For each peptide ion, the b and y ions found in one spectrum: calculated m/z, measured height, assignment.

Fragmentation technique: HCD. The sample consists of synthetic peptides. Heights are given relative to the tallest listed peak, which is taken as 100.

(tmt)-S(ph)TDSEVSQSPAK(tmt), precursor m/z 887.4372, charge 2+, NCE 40
376.276 58 <y1>
397.169 12 <b1>
447.313 8 <y2>
473.282 1 <y7^2>
544.366 100 <y3>
613.243 11 <b3>
631.398 45 <y4>
689.357 2 <y11^2>
759.456 9 <y5>
829.318 2 <b5>
846.488 28 <y6>
928.386 2 <b6>
945.557 10 <y7>
1074.599 3 <y8>
1161.631 11 <y9>
1276.658 2 <y10>
1377.706 2 <y11>

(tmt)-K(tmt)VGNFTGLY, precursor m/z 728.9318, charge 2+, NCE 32
182.081 4 <y1>
295.165 3 <y2>
429.284 9 <b4^2>
453.234 1 <y4>
502.818 18 <b5^2>
553.342 38 <b6^2>
581.853 100 <b7^2>
587.428 7 <b1>
638.395 58 <b8^2>
686.497 3 <b2>
743.518 2 <b3>
857.561 7 <b4>
1004.629 6 <b5>
1105.677 5 <b6>
1162.698 8 <b7>
1275.782 1 <b8>

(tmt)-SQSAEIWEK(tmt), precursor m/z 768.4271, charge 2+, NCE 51
317.202 84 <b1>
376.276 35 <y1>
445.261 73 <b2>
505.318 19 <y2>
532.293 100 <b3>
603.330 60 <b4>
691.398 5 <y3>
732.373 57 <b5>
845.457 4 <b6>

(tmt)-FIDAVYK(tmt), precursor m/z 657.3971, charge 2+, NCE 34
376.276 30 <y1>
377.239 55 <b1>
490.323 26 <b2>
539.339 51 <y2>
605.350 100 <b3>
638.407 21 <y3>
676.387 33 <b4>
709.445 83 <y4>
775.455 42 <b5>
824.472 36 <y5>
937.556 39 <y6>
938.518 23 <b6>

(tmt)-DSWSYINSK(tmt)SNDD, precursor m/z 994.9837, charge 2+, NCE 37
345.197 100 <b1>
432.229 62 <b2>
618.308 44 <b3>
705.341 60 <b4>
770.414 25 <b9^2>
807.405 19 <y5>
813.930 15 <b10^2>
868.404 56 <b5>
870.951 15 <b11^2>
894.437 29 <y6>
928.465 46 <b12^2>
981.488 34 <b6>
1008.480 41 <y7>
1095.531 18 <b7>
1121.564 19 <y8>
1182.563 7 <b8>
1284.627 9 <y9>
1371.659 16 <y10>
1644.770 4 <y12>

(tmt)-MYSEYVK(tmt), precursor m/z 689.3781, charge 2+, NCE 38
361.211 92 <b1>
376.276 100 <y1>
475.344 39 <y2>
524.274 39 <b2>
611.306 25 <b3>
638.407 46 <y3>
740.349 63 <b4>
767.450 16 <y4>
854.482 35 <y5>
903.412 51 <b5>
1002.480 24 <b6>
1017.545 36 <y6>

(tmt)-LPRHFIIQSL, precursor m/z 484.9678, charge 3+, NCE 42
110.071 15 <immonium H>
132.102 38 <y1>
219.134 26 <y2>
298.708 14 <b3^2>
343.254 19 <b1>
367.237 32 <b4^2>
440.771 100 <b5^2>
497.313 77 <b6^2>
553.855 21 <b7^2>
596.408 8 <b3>
617.885 11 <b8^2>
733.467 3 <b4>
880.535 6 <b5>
993.620 5 <b6>
1106.704 2 <b7>

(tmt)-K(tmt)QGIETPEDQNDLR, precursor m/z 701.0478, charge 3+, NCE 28
175.119 9 <y1>
288.203 100 <y2>
294.218 3 <b1^2>
358.247 4 <b2^2>
386.758 5 <b3^2>
443.300 16 <b4^2>
493.731 6 <y8^2>
507.821 25 <b5^2>
544.254 2 <y9^2>
558.345 32 <b6^2>
587.428 2 <b1>
645.331 21 <y5>
671.393 7 <b8^2>
728.906 35 <b9^2>
760.358 4 <y6>
792.935 4 <b10^2>
849.957 2 <b11^2>
907.470 38 <b12^2>
964.012 2 <b13^2>
986.454 9 <y8>
1014.635 2 <b5>
1087.501 4 <y9>
1115.682 3 <b6>
1216.544 3 <y10>

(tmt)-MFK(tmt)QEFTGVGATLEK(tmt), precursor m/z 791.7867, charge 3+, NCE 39
361.211 24 <b1>
376.276 100 <y1>
433.272 10 <b3^2>
497.301 14 <b4^2>
505.318 45 <y2>
508.279 12 <b2>
561.823 69 <b5^2>
618.402 36 <y3>
635.357 36 <b6^2>
685.881 31 <b7^2>
714.391 69 <b8^2>
719.450 29 <y4>
763.926 24 <b9^2>
790.487 14 <y5>
827.955 14 <b11^2>
847.509 57 <y6>
878.479 10 <b12^2>
946.577 7 <y7>
993.596 5 <b4>
999.542 5 <b14^2>
1003.599 24 <y8>
1104.646 12 <y9>
1122.638 7 <b5>
1427.776 5 <b8>

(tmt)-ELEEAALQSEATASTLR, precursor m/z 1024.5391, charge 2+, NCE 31
175.119 48 <y1>
288.203 8 <y2>
359.213 100 <b1>
389.251 9 <y3>
472.297 59 <b2>
476.283 16 <y4>
547.320 14 <y5>
601.339 81 <b3>
648.367 16 <y6>
719.405 50 <y7>
730.382 97 <b4>
801.419 88 <b5>
848.447 14 <y8>
872.456 99 <b6>
935.479 46 <y9>
985.540 73 <b7>
1063.538 50 <y10>
1113.599 42 <b8>
1176.622 36 <y11>
1200.631 10 <b9>
1247.659 33 <y12>
1318.696 36 <y13>
1329.674 16 <b10>
1400.711 8 <b11>
1447.739 28 <y14>
1501.758 5 <b12>
1576.781 12 <y15>
1689.865 10 <y16>

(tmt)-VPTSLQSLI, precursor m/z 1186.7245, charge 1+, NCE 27
329.239 75 <b1>
426.291 3 <b2>
460.277 4 <y4>
527.339 7 <b3>
614.371 13 <b4>
727.455 38 <b5>
855.514 52 <b6>
858.493 100 <y8>
942.546 37 <b7>
1055.630 69 <b8>

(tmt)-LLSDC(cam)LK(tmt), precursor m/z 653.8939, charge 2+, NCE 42
343.254 100 <b1>
376.276 56 <y1>
456.338 38 <b2>
489.360 21 <y2>
543.370 20 <b3>
649.390 88 <y3>
658.397 64 <b4>
764.417 17 <y4>
818.428 9 <b5>
851.449 16 <y5>
931.512 2 <b6>
964.534 8 <y6>

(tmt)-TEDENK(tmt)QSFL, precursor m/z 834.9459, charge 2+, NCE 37
132.102 1 <y1>
279.170 4 <y2>
331.218 34 <b1>
460.260 33 <b2>
575.287 100 <b3>
588.319 44 <b6^2>
652.348 71 <b7^2>
695.864 63 <b8^2>
704.330 26 <b4>
769.399 41 <b9^2>
818.373 22 <b5>
851.519 15 <y5>
965.562 18 <y6>
1094.604 29 <y7>
1175.631 2 <b6>
1209.631 13 <y8>
1338.674 11 <y9>